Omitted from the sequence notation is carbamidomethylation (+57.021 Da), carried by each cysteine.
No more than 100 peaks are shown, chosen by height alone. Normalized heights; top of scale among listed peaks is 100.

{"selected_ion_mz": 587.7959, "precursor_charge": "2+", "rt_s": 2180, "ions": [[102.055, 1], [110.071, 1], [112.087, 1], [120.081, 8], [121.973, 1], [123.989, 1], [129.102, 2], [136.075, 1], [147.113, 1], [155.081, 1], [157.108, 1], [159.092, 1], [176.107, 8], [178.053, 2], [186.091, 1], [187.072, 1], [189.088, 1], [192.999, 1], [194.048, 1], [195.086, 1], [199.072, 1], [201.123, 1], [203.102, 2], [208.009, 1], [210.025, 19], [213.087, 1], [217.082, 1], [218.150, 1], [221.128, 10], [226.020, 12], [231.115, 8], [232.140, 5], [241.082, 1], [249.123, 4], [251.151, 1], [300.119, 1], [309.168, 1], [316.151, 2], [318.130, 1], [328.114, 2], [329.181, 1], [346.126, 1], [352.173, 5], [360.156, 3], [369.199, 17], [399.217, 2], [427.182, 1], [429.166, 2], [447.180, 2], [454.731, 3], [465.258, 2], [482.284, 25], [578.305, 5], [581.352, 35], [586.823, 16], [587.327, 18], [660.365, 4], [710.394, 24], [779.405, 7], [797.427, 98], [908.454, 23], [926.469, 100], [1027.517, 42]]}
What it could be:
1. FTESEVIHGR, probability 99%
Mods: none; Monoisotopic mass: 1173.5778 Da; Precursor error: -0.5 ppm; Explained intensity: 80%; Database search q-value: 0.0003
Marked peaks: 232.140 (y_2) | 369.199 (y_3) | 482.284 (y_4) | 581.352 (y_5) | 710.394 (y_6) | 797.427 (y_7) | 399.217 (y_7²⁺) | 926.469 (y_8) | 1027.517 (y_9) | 249.123 (b_2) | 157.108 (y_1-H2O) | 352.173 (y_3-NH3) | 465.258 (y_4-NH3) | 908.454 (y_8-H2O) | 454.731 (y_8-H2O²⁺) | 231.115 (b_2-H2O) | 360.156 (b_3-H2O) | 221.128 (a_2) | 189.088 (internal-ES-CO) | 195.086 (internal-HG) | 199.072 (internal-ES-H2O) | 217.082 (internal-ES) | 251.151 (internal-IH) | 300.119 (internal-TES-H2O) | 316.151 (internal-SEV) | 318.130 (internal-TES) | 328.114 (internal-ESE-H2O) | 346.126 (internal-ESE) | 102.055 (E immonium) | 110.071 (H immonium) | 112.087 (R-NH3 immonium) | 120.081 (F immonium)

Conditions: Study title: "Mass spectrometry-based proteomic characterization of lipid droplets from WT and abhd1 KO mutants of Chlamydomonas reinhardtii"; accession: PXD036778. Species sampled: Chlamydomonas reinhardtii. Conditions of this sample: material: isolated lipid droplets; treatment: nitrogen starvation; genotype: wild type. The enzyme used for digestion was trypsin. Instrument: Q Exactive HF.